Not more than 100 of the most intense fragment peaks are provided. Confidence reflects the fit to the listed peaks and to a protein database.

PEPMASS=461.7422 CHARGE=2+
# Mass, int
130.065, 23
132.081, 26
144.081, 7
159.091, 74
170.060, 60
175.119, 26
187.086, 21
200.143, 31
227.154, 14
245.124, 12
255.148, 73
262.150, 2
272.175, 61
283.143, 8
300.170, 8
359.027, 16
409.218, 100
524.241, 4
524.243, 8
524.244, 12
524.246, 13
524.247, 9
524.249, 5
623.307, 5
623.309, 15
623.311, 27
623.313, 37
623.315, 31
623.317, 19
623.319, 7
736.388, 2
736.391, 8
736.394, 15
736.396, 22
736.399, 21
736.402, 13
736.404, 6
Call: WLVDFSR
Match confidence: 98%
Calculated mass: 921.4709 Da; Intensity explained: 41%; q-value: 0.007; Residues the ladder does not order: none
Fragment annotation: 159.091 imm(W) | 175.119 y1 | 245.124 y2-NH3 | 262.150 y2 | 272.175 a2 | 300.170 b2 | 409.218 y3 | 524.246 y4 | 623.315 y5 | 736.399 y6

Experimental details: Protein cleavage by trypsin. Which instrument? Q Exactive HF.